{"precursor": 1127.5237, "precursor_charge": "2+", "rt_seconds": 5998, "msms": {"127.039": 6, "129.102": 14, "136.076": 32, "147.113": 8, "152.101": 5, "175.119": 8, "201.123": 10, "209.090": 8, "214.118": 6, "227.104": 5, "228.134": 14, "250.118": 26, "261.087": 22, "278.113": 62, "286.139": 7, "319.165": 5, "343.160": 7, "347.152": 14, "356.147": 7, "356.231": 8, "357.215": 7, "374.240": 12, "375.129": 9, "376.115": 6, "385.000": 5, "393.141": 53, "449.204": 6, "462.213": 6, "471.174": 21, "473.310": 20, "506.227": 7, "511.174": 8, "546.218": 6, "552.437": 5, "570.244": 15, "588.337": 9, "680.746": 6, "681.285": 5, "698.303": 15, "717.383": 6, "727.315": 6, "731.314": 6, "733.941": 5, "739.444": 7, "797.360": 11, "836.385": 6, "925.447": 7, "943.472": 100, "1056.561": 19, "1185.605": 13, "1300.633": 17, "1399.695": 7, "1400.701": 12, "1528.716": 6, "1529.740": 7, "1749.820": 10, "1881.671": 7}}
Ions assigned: y1 +K (147.113), y3 +QV (374.240), y4 +V (473.310), y5 +D (588.337), y6 +E (717.383), y8 +PE (943.472), y9 +I (1056.561), y10 +E (1185.605), y11 +D (1300.633), y12 +V (1399.695), b2 +NY (278.113), b3 +D (393.141), b4 +I (506.227), y1-H2O (129.102), y3-H2O (356.231), y3-NH3 (357.215), b2-NH3 (261.087), b3-H2O (375.129), b3-NH3 (376.115), b5-NH3 (546.218), a2 (250.118), int PE (227.104), int VQ (228.134), int DIG (286.139), int DVQ (343.160), int PEE (356.147), int YDIG (449.204), int PEED (471.174), int PEEDV (570.244), int PEEDVQ (698.303), imm(Y) (136.076)
Proposed peptides:
  NYDIGYEVDEIPEEDVQVK [confident, 99%]
Formula: C99H148N22O38; Share of listed intensity explained: 75%; Bonds covered: 13 of 18; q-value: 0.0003

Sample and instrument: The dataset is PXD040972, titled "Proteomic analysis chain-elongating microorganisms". Sample details: organism: Clostridium kluyveri-dominated enrichment culture; material: cell pellet; medium: mineral medium. Proteins were cut into peptides with trypsin. Tandem mass spectra were obtained on Q Exactive by means of HCD fragmentation.